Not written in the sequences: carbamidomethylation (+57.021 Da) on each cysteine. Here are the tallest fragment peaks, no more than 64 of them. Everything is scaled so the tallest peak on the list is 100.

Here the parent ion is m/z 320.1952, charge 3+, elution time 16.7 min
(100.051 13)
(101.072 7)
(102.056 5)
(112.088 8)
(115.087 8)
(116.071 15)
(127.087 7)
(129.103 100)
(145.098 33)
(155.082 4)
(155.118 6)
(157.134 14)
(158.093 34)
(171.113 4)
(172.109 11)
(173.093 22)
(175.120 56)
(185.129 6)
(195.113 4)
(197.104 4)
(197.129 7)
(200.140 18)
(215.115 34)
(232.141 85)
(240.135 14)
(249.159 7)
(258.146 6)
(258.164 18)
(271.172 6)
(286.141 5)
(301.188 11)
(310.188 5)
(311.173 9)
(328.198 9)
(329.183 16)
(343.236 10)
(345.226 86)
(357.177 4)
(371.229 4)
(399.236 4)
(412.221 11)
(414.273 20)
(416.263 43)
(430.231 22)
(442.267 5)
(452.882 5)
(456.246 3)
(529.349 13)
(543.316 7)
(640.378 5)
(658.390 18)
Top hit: TAKEIALGR, probability 99%
Mods: none; Elemental formula: C41H75N13O13; Intensity explained: 70%; Bonds covered: 7 of 8; Species: Homo sapiens; Order taken from the database: T1-A2
Assignments:
E immonium: 102.056
R-NH3 immonium: 112.088
a2: 145.098
b2-H2O: 155.082
int IA-CO: 157.134
y1-NH3: 158.093
int LG: 171.113
b2: 173.093
y1: 175.120
int IA: 185.129
int AK: 200.140
y2-NH3: 215.115
y2: 232.141
int KE-H2O: 240.135
int KE: 258.146
b3: 301.188
int AKE-H2O: 311.173
y3-NH3: 328.198
int AKE: 329.183
y3: 345.226
int KEI: 371.229
y4-NH3: 399.236
b4-H2O: 412.221
y4: 416.263
b4: 430.231
int AKEI: 442.267
y5: 529.349
b5: 543.316
y6-H2O: 640.378
y6: 658.390

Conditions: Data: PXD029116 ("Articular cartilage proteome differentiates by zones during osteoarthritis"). The sample was obtained from Homo sapiens. The protein sample was treated with trypsin for digestion. Analysis was carried out on Q Exactive.